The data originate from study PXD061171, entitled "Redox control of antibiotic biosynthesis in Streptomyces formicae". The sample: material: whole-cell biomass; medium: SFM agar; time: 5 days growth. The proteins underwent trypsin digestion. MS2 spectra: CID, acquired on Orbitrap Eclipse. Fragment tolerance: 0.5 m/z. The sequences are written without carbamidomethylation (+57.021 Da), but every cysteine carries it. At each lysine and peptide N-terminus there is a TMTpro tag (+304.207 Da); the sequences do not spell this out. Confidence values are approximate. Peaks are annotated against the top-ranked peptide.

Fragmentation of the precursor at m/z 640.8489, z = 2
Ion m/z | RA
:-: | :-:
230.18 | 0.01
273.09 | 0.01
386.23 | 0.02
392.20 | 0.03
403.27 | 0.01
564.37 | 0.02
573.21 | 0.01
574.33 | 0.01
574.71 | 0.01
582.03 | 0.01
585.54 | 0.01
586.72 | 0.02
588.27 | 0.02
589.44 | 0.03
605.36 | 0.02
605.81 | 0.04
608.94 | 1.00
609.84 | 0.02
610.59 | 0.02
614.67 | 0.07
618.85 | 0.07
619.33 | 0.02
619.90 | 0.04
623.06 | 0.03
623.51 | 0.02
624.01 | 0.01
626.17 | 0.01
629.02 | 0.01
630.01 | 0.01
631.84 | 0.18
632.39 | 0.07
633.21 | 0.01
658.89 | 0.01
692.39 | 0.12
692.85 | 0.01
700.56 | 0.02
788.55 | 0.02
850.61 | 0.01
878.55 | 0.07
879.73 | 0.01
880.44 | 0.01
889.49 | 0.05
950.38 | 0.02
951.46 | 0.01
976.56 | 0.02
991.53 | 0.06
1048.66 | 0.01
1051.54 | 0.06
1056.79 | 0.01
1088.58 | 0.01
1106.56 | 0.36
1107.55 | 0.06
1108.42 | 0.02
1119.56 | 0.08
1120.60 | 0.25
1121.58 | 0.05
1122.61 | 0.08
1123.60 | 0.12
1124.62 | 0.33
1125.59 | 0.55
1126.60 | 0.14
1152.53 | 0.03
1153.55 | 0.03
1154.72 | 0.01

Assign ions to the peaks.
- y4+, 589.44
- y6+ +AQ, 788.55
- y7+ +T, 889.49
- b1+ +S, 392.20
- b3+ +TA, 564.37
- b4+ +Q, 692.39
- b5+ +W, 878.55
- b6+ +I, 991.53
- b7+ +D, 1106.56
- precursor-H2O++, 631.84
- b5+ isotope, 879.73
- b7+ isotope, 1107.55

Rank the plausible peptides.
{"STAQWIDR": "near certain, 99%"}

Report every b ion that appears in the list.
b1, b3, b4, b5, b6 and b7.

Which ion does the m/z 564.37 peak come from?
m/z 564.37 is identified as b3+, representing the first 3 residues (STA), charge 1+.